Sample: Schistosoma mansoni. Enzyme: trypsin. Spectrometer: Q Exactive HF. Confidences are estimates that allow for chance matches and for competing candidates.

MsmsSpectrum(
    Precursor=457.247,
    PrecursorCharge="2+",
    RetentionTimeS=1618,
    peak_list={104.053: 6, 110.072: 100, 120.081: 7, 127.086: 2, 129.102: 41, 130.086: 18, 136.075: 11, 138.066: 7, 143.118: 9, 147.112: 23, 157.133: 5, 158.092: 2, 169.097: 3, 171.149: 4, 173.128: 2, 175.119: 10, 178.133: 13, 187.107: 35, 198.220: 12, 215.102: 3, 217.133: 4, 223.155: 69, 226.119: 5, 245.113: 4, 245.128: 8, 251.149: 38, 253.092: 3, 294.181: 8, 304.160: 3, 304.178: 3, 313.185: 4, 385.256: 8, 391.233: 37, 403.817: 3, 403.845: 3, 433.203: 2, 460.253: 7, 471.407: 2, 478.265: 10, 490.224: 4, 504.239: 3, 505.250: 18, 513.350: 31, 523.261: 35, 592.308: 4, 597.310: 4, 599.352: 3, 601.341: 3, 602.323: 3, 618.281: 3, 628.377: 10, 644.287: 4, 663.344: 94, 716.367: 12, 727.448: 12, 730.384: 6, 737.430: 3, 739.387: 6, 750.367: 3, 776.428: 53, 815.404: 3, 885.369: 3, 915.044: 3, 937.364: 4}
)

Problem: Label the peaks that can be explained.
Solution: y1 +K (147.112), y2 +F (294.181), y3 +P (391.233), y4 +S (478.265), y5 +N (592.308), y6 +A (663.344), y7 +I (776.428), b2 +HI (251.149), b5 +ANS (523.261), y1-H2O (129.102), y1-NH3 (130.086), y4-H2O (460.253), b3-H2O (304.178), b5-H2O (505.250), a2 (223.155), internal-PF-CO (217.133), internal-PF (245.128), Imm-H (110.072), Imm-F (120.081)

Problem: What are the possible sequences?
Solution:
1. HIANSPFK, 0.99

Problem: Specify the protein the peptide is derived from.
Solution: Filamin (A0A5K4E8T7), residues 1999 to 2006; number of other genes with the same peptide: 4.